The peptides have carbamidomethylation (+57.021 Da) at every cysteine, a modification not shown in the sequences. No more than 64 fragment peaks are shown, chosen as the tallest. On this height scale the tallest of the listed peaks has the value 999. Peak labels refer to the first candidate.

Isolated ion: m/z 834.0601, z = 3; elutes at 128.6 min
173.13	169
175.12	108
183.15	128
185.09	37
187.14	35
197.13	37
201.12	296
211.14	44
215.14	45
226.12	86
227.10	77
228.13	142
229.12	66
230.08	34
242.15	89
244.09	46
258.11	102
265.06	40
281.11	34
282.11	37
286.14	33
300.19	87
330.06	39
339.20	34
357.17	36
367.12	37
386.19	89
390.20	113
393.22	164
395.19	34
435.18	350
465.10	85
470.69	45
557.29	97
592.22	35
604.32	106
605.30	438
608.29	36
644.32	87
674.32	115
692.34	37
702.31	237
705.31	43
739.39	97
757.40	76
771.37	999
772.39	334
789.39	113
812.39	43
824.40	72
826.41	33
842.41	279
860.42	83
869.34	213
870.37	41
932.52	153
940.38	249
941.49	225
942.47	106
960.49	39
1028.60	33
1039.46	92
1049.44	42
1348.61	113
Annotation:
a2+	173.13
y1+	175.12
b2+	201.12
internal VQ	228.13
internal DL	229.12
internal QE	258.11
internal PS[Phospho]	265.06
b3+	300.19
internal VQE	357.17
y7-H3PO4++	386.19
y3+	393.22
y7++	435.18
y8++	470.69
b5+	557.29
y5+	605.30
b6+	644.32
y6-H3PO4+	674.32
b7-H2O+	739.39
b7+	757.40
y7-H3PO4+	771.37
y8-H3PO4+	842.41
y7+	869.34
y8+	940.38
y9+	1039.46
b13+	1348.61
Hits:
#1 SLVQESLSTNSSDLVAPS[Phospho]PDAFR, secure, 99%
Formula: C103H167N28O42P
Theoretical neutral mass: 2499.1530 Da
Precursor error: +2.2 ppm
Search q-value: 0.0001
Observed mass: 2499.158 Da
Order taken from the database: S1-L2, Q4-E5, S8-D13, P17-S18, P19-D20, A21-F22

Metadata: Organisms in this study: Macaca mulatta and Rattus norvegicus. enzyme=trypsin. Instrument: Q Exactive.